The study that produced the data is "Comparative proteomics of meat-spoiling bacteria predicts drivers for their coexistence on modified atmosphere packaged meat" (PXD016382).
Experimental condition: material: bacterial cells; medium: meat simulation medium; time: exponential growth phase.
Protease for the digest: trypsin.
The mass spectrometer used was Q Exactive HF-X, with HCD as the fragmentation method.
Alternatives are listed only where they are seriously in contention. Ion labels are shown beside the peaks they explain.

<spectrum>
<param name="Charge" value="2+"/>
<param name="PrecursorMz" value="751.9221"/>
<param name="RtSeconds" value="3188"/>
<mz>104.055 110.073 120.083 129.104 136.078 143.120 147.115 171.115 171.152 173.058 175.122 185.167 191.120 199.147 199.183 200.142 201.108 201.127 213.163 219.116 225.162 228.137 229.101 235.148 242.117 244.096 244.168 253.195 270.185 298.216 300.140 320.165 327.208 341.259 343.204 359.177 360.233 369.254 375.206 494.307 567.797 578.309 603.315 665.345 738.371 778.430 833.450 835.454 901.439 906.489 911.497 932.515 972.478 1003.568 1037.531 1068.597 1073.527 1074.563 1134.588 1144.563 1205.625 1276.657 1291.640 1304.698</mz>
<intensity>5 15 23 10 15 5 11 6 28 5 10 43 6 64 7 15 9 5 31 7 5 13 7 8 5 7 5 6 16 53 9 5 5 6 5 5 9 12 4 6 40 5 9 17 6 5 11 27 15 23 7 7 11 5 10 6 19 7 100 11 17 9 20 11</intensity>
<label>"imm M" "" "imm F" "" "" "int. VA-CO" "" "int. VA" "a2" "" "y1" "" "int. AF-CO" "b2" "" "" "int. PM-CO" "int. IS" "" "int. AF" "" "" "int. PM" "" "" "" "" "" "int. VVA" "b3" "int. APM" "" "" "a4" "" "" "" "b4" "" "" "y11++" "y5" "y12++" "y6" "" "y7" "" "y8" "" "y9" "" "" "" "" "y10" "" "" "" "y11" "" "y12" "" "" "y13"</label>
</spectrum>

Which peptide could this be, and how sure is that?
* VVVAPMAGISNAAFR: 0.99

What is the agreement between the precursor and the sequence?
Theoretical m/z 751.9110; mass error +14.7 ppm.